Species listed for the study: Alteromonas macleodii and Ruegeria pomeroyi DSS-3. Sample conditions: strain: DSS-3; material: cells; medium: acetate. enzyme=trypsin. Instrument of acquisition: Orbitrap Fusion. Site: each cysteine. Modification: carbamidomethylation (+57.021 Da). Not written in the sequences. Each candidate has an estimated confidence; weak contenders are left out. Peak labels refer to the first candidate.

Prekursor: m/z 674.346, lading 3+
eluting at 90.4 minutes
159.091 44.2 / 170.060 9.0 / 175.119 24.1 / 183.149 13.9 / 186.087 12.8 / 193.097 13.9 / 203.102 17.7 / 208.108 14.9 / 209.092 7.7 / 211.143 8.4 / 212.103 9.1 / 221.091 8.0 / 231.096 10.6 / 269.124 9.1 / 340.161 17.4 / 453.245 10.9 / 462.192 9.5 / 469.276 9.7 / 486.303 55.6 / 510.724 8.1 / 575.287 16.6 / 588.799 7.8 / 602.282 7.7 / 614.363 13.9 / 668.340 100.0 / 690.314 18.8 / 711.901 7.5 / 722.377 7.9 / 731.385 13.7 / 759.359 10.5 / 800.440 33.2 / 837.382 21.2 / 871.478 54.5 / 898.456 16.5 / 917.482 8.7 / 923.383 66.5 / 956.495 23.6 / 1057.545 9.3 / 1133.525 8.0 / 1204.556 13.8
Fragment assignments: imm. W = 159.091; y1+ = 175.119; int PL-CO = 183.149; int AN = 186.087; b2-H2O+ = 208.108; b2-NH3+ = 209.092; int PL = 211.143; int NP = 212.103; b8-NH3++ = 462.192; y4-NH3+ = 469.276; y4+ = 486.303; b9-NH3++ = 510.724; y5+ = 614.363; precursor-H2O+++ = 668.340; y12++ = 711.901; b13-H2O++ = 759.359; y6+ = 800.440; y7+ = 871.478; y15++ = 898.456; b8-NH3+ = 923.383; b10-NH3+ = 1133.525; b11-NH3+ = 1204.556
Call: QPEEDRANPLAWQPLTR
Match confidence: probable
Calculated mass: 2020.0126 Da
Explained intensity: 70%
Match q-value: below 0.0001
Species: Ruegeria pomeroyi